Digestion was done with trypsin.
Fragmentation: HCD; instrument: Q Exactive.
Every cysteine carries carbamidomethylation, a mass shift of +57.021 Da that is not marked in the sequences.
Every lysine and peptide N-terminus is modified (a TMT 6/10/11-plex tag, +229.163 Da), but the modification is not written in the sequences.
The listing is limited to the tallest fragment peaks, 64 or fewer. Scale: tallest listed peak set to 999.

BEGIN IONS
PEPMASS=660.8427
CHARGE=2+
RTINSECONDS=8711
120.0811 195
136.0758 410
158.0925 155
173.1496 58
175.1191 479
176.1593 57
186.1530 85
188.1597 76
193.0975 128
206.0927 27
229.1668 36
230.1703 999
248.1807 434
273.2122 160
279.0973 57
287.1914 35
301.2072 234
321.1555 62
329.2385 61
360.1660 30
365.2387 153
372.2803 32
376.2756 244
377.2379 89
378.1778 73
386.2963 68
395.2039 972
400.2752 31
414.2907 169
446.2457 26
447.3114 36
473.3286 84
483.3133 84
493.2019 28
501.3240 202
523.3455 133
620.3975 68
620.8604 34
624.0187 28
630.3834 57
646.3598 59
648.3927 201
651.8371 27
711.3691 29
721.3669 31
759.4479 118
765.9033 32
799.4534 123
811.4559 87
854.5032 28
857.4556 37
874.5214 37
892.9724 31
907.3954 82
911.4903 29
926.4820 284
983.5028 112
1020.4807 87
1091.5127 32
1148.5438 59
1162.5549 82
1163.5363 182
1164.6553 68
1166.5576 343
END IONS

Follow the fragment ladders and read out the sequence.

Taking the precursor at m/z 660.8427 with its charge of 2+, we get a neutral mass of 1319.671 Da.

y series read C-terminus first; origin at water plus a proton (19.018):
y1 175.1191: +156.1013 = R
y3 395.2039: +220.0848 = a gap that fits G + Y (order open)
y 907.3954: +512.1915 = an unresolved gap
y 1020.4807: +113.0853 = L/I
Delta mass, final y ion to intact peptide (MH+): 300.20 = A with the terminal +229.16

b ions, from the N-terminus, starting at a proton (1.007):
b1 301.2072: +300.1999 = A with the terminal +229.16
b2 414.2907: +113.0835 = L/I
b3 501.3240: +87.0333 = S
b4 648.3927: +147.0687 = F
b5 811.4559: +163.0632 = Y
b6 926.4820: +115.0261 = D
b7 983.5028: +57.0208 = G
MH+ minus water minus the last b ion: 319.16 = a gap that fits R + Y (order open)

The complement of y 175.1191 lies 163.06 from b 983.5028: Y

The assignment is ALSFYDGYR, and calculation gives its mass as 1319.671 Da. These steps cannot tell L from I.

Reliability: 0.99
Matched peaks:
230.1703 tag ion
395.2039 y3
175.1191 y1
136.0758 immonium Y
926.4820 b6
301.2072 b1
501.3240 b3
648.3927 b4
120.0811 immonium F
414.2907 b2
273.2122 a1
158.0925 y1-NH3
983.5028 b7
811.4559 b5
1020.4807 y8
473.3286 a3
483.3133 b3-H2O
907.3954 y7
378.1778 y3-NH3
620.3975 a4
386.2963 a2
321.1555 y2-NH3
630.3834 b4-H2O
279.0973 int YD
493.2019 y4-NH3
651.8371 p-H2O++